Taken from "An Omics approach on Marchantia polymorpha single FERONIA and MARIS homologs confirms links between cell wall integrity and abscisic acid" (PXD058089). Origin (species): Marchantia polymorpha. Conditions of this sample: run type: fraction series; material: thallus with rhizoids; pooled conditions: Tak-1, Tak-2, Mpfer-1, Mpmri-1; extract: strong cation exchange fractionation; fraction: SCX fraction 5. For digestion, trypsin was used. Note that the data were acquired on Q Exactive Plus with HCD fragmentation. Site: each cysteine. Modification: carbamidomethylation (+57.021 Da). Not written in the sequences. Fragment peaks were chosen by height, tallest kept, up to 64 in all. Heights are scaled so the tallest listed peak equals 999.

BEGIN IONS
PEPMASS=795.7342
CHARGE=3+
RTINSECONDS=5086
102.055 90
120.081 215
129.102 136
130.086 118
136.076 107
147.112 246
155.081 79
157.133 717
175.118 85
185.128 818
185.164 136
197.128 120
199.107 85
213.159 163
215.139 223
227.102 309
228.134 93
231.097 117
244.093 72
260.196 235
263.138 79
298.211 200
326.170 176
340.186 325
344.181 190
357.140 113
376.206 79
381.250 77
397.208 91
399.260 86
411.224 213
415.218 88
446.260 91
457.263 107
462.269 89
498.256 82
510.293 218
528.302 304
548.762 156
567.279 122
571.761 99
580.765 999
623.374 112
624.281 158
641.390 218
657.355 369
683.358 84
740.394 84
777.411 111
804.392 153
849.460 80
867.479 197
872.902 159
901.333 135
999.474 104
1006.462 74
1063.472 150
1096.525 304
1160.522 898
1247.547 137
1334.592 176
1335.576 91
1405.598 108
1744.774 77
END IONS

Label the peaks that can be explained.
102.055 = imm. E, 129.102 = y1-H2O, 130.086 = y1-NH3, 147.112 = y1, 155.081 = PG internal, 157.133 = a2, 185.128 = b2, 197.128 = LT-H2O internal, 199.107 = PE-CO internal, 215.139 = LT internal, 227.102 = PE internal, 231.097 = TE internal, 260.196 = y2, 298.211 = b3, 326.170 = LTE-H2O internal, 340.186 = ELP internal, 344.181 = LTE internal, 357.140 = PGSD internal, 381.250 = b4-H2O, 399.260 = b4, 411.224 = PELA internal, 446.260 = y4, 457.263 = ILTE internal, 498.256 = PELAS internal, 510.293 = b5-H2O, 528.302 = b5, 548.762 = y11-CH4SO²⁺, 571.761 = y11-H2O²⁺, 580.765 = y11²⁺, 623.374 = b6-H2O, 624.281 = y12²⁺, 641.390 = b6, 657.355 = y6, 740.394 = y7-CH4SO, 804.392 = y7, 849.460 = b8-H2O, 867.479 = b8, 872.902 = y17²⁺, 999.474 = y10-CH4SO, 1063.472 = y10, 1096.525 = y11-CH4SO, 1160.522 = y11, 1247.547 = y12, 1334.592 = y13

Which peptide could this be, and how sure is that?
AILTELPELASSPGSDM(ox)PNGEIK (99%)